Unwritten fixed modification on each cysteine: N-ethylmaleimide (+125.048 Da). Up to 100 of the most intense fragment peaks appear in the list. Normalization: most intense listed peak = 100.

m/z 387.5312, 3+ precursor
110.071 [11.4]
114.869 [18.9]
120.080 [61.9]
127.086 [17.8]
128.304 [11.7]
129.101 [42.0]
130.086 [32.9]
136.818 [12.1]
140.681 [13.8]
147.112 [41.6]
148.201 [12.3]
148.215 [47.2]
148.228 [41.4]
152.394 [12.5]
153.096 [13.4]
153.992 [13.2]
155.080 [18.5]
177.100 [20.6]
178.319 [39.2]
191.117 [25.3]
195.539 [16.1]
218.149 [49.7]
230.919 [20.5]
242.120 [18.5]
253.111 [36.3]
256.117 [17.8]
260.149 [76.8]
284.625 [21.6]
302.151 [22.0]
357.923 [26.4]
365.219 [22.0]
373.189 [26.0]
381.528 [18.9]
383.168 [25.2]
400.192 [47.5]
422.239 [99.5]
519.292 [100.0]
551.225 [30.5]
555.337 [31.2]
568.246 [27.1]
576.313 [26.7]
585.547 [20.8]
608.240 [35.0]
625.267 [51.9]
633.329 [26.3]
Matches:
1. QRDQGGPGFAK (near certain, 99%)
Chemical formula: C49H77N17O16
Error: -1.4 ppm
Labelled peaks: immonium F (120.080); internal GP-CO (127.086); y1-H2O (129.101); y1-NH3 (130.086); y1 (147.112); internal GP (155.080); y2 (218.149); b4-NH3^2+ (256.117); y5^2+ (260.149); b5-NH3^2+ (284.625); internal PGF (302.151); y3 (365.219); internal PGFA (373.189); precursor-H2O^3+ (381.528); b3-NH3 (383.168); b3 (400.192); y4 (422.239); y5 (519.292); b5-NH3 (568.246); y6 (576.313); b6-NH3 (625.267); y7 (633.329)

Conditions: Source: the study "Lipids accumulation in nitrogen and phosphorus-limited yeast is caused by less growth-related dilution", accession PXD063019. Species listed for the study: Yarrowia lipolytica and Rhodotorula toruloides. Sample conditions: strain: IFO0880; material: cells; method: label-free data-dependent acquisition, Orbitrap Fusion Lumos. The digest was prepared with trypsin. Fragmentation | HCD.